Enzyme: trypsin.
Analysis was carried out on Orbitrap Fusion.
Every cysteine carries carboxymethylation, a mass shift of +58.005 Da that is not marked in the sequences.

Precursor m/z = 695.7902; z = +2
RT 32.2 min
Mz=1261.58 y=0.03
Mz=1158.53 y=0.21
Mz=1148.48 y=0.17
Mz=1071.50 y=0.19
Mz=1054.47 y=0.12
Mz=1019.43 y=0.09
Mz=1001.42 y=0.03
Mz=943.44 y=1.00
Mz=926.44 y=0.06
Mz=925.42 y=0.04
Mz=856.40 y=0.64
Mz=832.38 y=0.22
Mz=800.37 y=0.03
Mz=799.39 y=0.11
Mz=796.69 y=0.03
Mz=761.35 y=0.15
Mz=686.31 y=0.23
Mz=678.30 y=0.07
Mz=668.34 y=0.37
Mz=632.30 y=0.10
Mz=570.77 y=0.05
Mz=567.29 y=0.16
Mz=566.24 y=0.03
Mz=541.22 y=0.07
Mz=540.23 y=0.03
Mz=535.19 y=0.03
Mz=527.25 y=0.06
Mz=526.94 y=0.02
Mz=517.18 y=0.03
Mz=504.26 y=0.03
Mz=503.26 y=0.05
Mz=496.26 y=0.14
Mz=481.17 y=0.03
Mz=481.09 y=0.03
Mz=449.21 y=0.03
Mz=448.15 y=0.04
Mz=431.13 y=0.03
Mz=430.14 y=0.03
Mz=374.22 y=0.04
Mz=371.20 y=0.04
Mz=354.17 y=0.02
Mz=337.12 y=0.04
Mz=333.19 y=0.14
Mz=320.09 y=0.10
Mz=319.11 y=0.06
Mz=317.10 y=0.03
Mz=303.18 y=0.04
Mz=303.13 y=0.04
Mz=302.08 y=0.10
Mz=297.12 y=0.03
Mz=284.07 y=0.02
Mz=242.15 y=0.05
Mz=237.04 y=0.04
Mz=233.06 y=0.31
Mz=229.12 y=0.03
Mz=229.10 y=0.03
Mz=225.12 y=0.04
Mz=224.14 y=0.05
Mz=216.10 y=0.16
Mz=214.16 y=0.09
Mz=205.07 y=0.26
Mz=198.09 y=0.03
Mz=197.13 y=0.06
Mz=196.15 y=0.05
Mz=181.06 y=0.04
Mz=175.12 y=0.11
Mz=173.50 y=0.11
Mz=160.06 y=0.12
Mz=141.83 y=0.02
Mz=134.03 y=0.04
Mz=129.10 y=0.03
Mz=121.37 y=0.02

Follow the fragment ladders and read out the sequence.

A neutral mass of 1389.566 Da follows from the precursor at m/z 695.7902 with charge 2+.

y ions in order from the C-terminus, measured from water plus a proton (19.018):
y1 175.12: +156.10 = R
y3 333.19: +158.07 = a gap (could be A + S, or G + T, in either order)
y4 496.26: +163.07 = Y
y5 567.29: +71.03 = A
y6 668.34: +101.05 = T
y7 799.39: +131.05 = M
y8 856.40: +57.01 = G
y9 943.44: +87.04 = S
y10 1071.50: +128.06 = Q
y11 1158.53: +87.03 = S
From: last y ion; to: whole peptide (MH+); difference: 232.04 = a gap (could be A + C(+58.01), in either order)

b series, reading in from the N-terminus, initial value a proton (1.007):
b2 233.06: +232.05 = a gap (could be A + C(+58.01), in either order)
b3 320.09: +87.03 = S
b4 448.15: +128.06 = Q
b5 535.19: +87.04 = S

What the steps support is [232.05]SQSGMTAY[158.07]R; they leave the rest open.

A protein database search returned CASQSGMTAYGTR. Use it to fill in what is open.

Gap 232.05 -> C[Carboxymethyl]A (232.052)
Gap 158.07 -> GT (158.069)
The whole peptide comes to 1389.565 Da, against 1389.566 measured.

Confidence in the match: 99%
Peak annotations:
ion	m/z
a1	134.03
y1	175.12
internal-SQ-H2O	198.09
a2	205.07
internal-SQ	216.10
b2	233.06
b3-H2O	302.08
internal-SQS	303.13
b3	320.09
y3	333.19
b4-H2O	430.14
b4-NH3	431.13
b4	448.15
y4	496.26
b5-H2O	517.18
y10-H2O²⁺	527.25
b5	535.19
y5	567.29
y11-H2O²⁺	570.77
y6	668.34
y7	799.39
y8	856.40
y9-H2O	925.42
y9	943.44
y10-NH3	1054.47
y10	1071.50
y11	1158.53